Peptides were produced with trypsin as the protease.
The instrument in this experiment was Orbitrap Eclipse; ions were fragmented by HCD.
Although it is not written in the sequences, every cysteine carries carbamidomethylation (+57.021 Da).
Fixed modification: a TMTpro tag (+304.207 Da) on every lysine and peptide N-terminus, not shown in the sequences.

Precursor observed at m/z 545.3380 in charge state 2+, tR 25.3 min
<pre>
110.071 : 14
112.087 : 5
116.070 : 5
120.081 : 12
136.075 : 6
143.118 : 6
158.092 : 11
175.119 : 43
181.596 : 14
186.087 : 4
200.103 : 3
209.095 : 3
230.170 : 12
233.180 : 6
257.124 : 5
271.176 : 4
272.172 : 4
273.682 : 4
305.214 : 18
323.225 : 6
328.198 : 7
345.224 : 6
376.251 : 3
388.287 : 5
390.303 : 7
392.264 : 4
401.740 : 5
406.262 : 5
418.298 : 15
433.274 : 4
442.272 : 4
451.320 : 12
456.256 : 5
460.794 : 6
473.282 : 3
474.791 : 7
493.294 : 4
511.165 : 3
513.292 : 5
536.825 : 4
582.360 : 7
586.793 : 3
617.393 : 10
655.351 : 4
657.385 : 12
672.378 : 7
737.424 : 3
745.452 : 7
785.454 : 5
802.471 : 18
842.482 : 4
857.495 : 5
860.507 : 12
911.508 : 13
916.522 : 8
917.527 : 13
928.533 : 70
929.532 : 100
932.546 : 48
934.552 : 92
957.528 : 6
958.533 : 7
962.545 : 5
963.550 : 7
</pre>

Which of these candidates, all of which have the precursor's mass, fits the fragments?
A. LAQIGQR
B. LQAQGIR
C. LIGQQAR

It is B, LQAQGIR. Per candidate, the matched b and y ions number 5 for A, 8 for B and 3 for C.

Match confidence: fairly confident, 95%
Ions assigned: {"175.119": "y1", "345.224": "y3", "473.282": "y4", "672.378": "y6", "418.298": "b1", "617.393": "b3", "745.452": "b4", "802.471": "b5", "158.092": "y1-NH3", "271.176": "y2-NH3", "328.198": "y3-NH3", "456.256": "y4-NH3", "655.351": "y6-NH3", "785.454": "b5-NH3", "390.303": "a1", "536.825": "precursor-NH3²⁺", "257.124": "internal AQG", "112.087": "Imm-R-NH3", "305.214": "whole tag"}